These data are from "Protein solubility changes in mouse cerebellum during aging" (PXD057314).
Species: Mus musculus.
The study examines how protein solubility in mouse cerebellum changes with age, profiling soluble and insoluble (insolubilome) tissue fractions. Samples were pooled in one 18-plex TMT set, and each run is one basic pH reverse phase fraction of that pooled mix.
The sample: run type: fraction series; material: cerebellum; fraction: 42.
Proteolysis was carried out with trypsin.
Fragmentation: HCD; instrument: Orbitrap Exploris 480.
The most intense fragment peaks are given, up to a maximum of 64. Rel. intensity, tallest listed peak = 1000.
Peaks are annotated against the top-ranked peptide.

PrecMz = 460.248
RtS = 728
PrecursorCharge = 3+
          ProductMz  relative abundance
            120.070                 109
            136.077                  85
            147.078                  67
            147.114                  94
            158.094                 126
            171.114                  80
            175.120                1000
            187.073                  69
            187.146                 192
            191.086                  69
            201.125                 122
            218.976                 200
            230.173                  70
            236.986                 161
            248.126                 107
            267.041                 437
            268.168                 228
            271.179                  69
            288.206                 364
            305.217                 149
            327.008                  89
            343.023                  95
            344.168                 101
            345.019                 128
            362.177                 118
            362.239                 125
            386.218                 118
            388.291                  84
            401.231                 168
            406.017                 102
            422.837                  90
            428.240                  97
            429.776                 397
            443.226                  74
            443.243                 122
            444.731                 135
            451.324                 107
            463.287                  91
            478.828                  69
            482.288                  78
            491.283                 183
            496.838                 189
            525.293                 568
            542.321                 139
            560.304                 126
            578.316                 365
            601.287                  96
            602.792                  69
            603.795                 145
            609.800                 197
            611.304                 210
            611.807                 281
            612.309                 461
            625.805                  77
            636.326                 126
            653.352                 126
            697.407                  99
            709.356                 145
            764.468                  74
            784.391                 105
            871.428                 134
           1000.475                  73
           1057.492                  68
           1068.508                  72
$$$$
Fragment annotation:
158.094: y1-NH3
175.120: y1
305.217: cleaved tag
362.239: b1
428.240: y3-NH3
444.731: y7²⁺
463.287: a2
491.283: b2
525.293: y4-NH3
542.321: y4
560.304: b3-H2O
578.316: b3
653.352: y5-NH3
709.356: b4
784.391: y6-NH3
871.428: y7-NH3
1000.475: y8-NH3
Possible peptides:
  [TMTpro]-GESMQPNRR [confident]
Modifications: a TMTpro tag on the N-terminus
Molecular formula: C49[13C]7H96N18[15N]2O18S
Organism: Mus musculus
Neutral mass: 1377.722 Da